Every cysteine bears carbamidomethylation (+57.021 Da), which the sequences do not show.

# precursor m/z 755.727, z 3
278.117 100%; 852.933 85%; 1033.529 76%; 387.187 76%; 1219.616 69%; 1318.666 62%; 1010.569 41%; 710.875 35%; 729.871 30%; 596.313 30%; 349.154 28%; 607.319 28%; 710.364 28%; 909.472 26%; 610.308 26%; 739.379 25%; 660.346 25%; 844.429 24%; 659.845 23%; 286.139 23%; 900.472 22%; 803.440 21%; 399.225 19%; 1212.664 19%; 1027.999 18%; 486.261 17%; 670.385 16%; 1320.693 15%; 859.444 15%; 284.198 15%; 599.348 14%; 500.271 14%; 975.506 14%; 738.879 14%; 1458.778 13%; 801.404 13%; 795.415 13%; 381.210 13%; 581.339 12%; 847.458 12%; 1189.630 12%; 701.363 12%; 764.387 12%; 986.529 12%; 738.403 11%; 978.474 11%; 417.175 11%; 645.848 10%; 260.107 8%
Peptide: LQVEHPVTEWVTGLDLVAMQ [0.99]
Molecular formula: C102H161N25O31S; Theoretical neutral mass: 2264.1511 Da; From protein: Propionyl-CoA carboxylase, alpha subunit (pccA, Q1DDA2); Position in protein: 295-314; Protein's organism: Myxococcus xanthus; Precursor neutral mass: 2264.159 Da; Termini: one end was not made by the enzyme
Explained peaks: {"260.107": "y2-H2O+", "278.117": "y2+", "284.198": "internal-LVA", "286.139": "internal-GLD", "349.154": "y3+", "387.187": "internal-TGLD", "399.225": "internal-GLDL", "417.175": "internal-TEW", "607.319": "b5+", "610.308": "b10++", "659.845": "b11++", "660.346": "b11++ M+1", "701.363": "b12-H2O++", "710.364": "b12++", "729.871": "b13-H2O++", "738.879": "b13++", "795.415": "b14++", "803.440": "b7+", "844.429": "b15-NH3++", "852.933": "b15++", "900.472": "b16-H2O++", "909.472": "b16++", "1033.529": "b9+", "1219.616": "b10+", "1318.666": "b11+"}

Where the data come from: Source organism: Myxococcus xanthus DK 1622. Sample conditions: strain: DK1622 background; material: cells. The sample was digested using trypsin. Precursors were fragmented using HCD; instrument: Orbitrap Exploris 480.